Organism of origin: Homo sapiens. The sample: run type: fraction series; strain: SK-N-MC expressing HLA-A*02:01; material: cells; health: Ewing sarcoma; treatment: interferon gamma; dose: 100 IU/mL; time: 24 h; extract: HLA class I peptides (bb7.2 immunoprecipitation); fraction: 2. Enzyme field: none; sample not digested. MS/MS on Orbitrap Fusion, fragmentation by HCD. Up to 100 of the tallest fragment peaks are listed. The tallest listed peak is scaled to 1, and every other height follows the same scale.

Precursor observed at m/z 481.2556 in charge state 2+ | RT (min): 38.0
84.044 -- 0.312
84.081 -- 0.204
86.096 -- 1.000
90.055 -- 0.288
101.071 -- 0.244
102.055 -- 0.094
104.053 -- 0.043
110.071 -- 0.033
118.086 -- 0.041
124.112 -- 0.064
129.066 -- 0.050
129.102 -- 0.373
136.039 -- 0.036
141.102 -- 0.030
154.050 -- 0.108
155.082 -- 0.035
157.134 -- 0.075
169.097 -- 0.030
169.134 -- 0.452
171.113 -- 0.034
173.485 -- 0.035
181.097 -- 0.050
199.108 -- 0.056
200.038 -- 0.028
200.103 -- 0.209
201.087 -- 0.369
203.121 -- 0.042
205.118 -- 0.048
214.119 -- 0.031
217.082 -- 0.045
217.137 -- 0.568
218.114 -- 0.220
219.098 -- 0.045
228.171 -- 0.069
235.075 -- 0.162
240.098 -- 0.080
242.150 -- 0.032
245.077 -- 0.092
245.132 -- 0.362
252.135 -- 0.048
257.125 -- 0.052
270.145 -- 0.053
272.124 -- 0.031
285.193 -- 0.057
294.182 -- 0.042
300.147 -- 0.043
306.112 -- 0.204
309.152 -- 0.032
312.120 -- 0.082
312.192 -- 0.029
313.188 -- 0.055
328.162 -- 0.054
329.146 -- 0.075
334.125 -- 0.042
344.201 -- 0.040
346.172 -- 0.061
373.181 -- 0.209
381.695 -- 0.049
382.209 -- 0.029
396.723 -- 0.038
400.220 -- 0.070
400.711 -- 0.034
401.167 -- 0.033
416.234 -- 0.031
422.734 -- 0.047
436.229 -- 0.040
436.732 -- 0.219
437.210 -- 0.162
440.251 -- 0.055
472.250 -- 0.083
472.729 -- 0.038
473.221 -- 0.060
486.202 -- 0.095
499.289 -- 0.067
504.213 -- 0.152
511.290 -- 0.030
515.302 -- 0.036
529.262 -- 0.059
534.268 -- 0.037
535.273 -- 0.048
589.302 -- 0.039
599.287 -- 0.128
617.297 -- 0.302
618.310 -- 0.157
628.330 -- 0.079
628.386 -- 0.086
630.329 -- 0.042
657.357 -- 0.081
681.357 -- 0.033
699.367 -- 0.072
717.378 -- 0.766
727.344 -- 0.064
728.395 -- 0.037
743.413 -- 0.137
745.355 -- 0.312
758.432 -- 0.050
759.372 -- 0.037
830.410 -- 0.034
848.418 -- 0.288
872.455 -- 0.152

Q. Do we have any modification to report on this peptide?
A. Nope.

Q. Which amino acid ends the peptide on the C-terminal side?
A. That is alanine (A).

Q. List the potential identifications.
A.
- IMVKGVDEA, almost certain, 99%

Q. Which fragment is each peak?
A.
- 84.04: immonium E-H2O
- 84.08: immonium K-NH3
- 86.10: immonium L/I
- 90.06: y1
- 102.06: immonium E
- 104.05: immonium M
- 201.09: y2-H2O
- 217.08: internal DE-CO
- 217.14: a2
- 219.10: y2
- 228.17: internal VK
- 245.08: internal DE
- 245.13: b2
- 272.12: internal GVD
- 285.19: internal VKG
- 334.13: y3
- 344.20: b3
- 400.22: internal KGVD
- 401.17: internal GVDE
- 416.23: internal MVKG
- 436.73: b8++
- 472.25: precursor-H2O++
- 618.31: y6
- 628.39: b6
- 699.37: y7-H2O
- 717.38: y7
- 743.41: b7
- 830.41: y8-H2O
- 848.42: y8
- 872.46: b8

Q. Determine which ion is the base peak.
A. m/z 86.096 is due to immonium L/I, that is, the immonium ion of leucine or isoleucine.

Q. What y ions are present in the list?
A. y1, y2, y3, y6, y7 and y8.

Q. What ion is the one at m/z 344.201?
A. m/z 344.201 is b3: the first 3 residues (IMV), charge 1+.